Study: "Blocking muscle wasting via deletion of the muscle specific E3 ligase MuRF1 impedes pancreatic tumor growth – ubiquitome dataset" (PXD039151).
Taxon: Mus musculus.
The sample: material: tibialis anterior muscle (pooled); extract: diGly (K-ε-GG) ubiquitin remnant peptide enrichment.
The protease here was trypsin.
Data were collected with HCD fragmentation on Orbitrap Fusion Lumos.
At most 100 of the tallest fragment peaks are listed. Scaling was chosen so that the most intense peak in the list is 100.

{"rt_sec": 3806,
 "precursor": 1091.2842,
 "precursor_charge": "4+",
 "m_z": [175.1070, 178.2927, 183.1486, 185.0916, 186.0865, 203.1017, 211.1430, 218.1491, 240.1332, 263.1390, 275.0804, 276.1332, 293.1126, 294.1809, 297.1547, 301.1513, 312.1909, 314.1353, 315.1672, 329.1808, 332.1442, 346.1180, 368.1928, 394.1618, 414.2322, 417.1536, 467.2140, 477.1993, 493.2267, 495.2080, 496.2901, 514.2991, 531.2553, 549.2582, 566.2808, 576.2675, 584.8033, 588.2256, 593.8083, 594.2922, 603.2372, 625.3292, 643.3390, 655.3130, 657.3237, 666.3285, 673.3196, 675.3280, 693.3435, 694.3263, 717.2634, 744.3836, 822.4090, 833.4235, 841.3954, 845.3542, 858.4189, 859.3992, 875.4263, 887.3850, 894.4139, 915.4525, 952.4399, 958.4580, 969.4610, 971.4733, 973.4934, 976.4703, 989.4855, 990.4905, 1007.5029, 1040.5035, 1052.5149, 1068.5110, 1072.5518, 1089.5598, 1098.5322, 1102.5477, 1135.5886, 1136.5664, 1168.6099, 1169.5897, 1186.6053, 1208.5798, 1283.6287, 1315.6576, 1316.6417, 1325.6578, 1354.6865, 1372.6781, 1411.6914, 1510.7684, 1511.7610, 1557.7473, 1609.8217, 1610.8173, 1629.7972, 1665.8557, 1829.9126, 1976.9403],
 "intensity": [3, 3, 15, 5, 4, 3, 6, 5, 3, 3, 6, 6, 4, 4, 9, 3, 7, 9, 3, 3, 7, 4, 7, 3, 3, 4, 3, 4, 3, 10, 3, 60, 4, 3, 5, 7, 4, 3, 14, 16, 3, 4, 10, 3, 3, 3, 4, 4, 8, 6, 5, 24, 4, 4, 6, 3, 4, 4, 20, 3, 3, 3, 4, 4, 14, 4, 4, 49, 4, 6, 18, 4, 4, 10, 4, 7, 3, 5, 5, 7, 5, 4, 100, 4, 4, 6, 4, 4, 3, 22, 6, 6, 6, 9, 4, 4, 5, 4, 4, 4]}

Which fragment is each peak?
175.11 = a2, 183.15 = PI-28 internal, 185.09 = b2-18, 186.09 = GQ internal, 203.10 = b2, 211.14 = PI internal, 218.15 = y2, 263.14 = YV internal, 275.08 = NC(cam) internal, 276.13 = FQ internal, 293.11 = EY internal, 294.18 = PIT-18 internal, 297.15 = PAQ internal, 301.15 = VSN internal, 312.19 = PIT internal, 314.14 = b3-18, 315.17 = SNL internal, 329.18 = y3-17, 332.14 = b3, 346.12 = NC(cam)A internal, 368.19 = PGVN internal, 394.16 = TEY internal, 414.23 = VSNL internal, 417.15 = C(cam)AGQ internal, 467.21 = a4, 477.20 = b4-18, 493.23 = TEYV internal, 495.21 = b4, 514.30 = y5, 531.26 = PGVNY internal, 576.27 = b5-18, 584.80 = y11-18^2+, 593.81 = y11^2+, 625.33 = y6-18, 643.34 = y6, 673.32 = PITMTE internal, 675.33 = b6-18, 693.34 = b6, 744.38 = y7, 833.42 = b15^2+, 875.43 = y8, 894.41 = b8, 958.46 = y9-18, 976.47 = y9, 989.49 = b9-18, 990.49 = b9-17, 1007.50 = b9, 1052.51 = b18^2+, 1089.56 = y10, 1135.59 = b10, 1136.57 = b20-18^2+, 1168.61 = y11-18, 1169.59 = y11-17, 1186.61 = y11, 1315.66 = y12, 1354.69 = y13-18, 1372.68 = y13, 1557.75 = y15, 1665.86 = b15

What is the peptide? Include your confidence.
TTEYVVSNLKPGVNYYFQVSAVNC(cam)AGQGEPITMTEPAQAK (prob. 0.99)